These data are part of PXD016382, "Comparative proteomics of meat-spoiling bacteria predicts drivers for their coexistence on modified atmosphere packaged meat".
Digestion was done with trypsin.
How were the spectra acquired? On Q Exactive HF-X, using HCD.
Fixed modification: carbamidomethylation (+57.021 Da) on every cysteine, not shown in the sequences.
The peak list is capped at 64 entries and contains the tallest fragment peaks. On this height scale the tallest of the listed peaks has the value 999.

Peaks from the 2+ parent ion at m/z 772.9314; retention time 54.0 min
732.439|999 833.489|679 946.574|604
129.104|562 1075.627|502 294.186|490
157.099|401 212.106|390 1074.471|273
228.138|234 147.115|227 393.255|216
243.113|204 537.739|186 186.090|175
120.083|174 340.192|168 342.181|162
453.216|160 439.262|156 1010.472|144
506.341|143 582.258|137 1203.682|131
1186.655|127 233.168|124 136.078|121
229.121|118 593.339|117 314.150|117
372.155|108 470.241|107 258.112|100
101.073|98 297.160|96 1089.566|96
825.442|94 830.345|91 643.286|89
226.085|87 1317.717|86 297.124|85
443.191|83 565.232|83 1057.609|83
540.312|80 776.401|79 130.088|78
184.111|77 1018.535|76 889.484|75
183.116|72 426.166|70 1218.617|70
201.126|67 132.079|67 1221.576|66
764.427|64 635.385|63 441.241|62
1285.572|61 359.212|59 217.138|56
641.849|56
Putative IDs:
1. GVANQELTPELVFK | 0.99
Mods: none
Calculated monoisotopic mass: 1543.8246 Da
Mass error: +15.3 ppm
Explained intensity: 70%
Protein: Phosphoglucosamine mutase (glmM, A0A1D2JTH2)
Residues the ladder does not order: G1-V2
Peak labels: 147.115 is y(1) | 294.186 is y(2) | 393.255 is y(3) | 506.341 is y(4) | 635.385 is y(5) | 732.439 is y(6) | 833.489 is y(7) | 946.574 is y(8) | 1075.627 is y(9) | 1203.682 is y(10) | 1317.717 is y(11) | 157.099 is b(2) | 228.138 is b(3) | 342.181 is b(4) | 470.241 is b(5) | 130.088 is y(1)-17 | 1057.609 is y(9)-18 | 1186.655 is y(10)-17 | 593.339 is y(10)-18^2+ | 453.216 is b(5)-17 | 582.258 is b(6)-17 | 129.104 is a(2) | 186.090 is int. AN | 243.113 is int. NQ | 258.112 is int. QE | 314.150 is int. ANQ | 340.192 is int. PEL | 372.155 is int. NQE | 439.262 is int. PELV | 441.241 is int. ELTP | 101.073 is immonium Q | 120.083 is immonium F
Further peaks fit a co-eluting peptide: IDVEAELNEVASTR/2 at m/z 773.40, with 229.121 is b(2) | 776.401 is y(7) | 889.484 is y(8) | 1018.535 is y(9) | 1089.566 is y(10) | 1218.617 is y(11)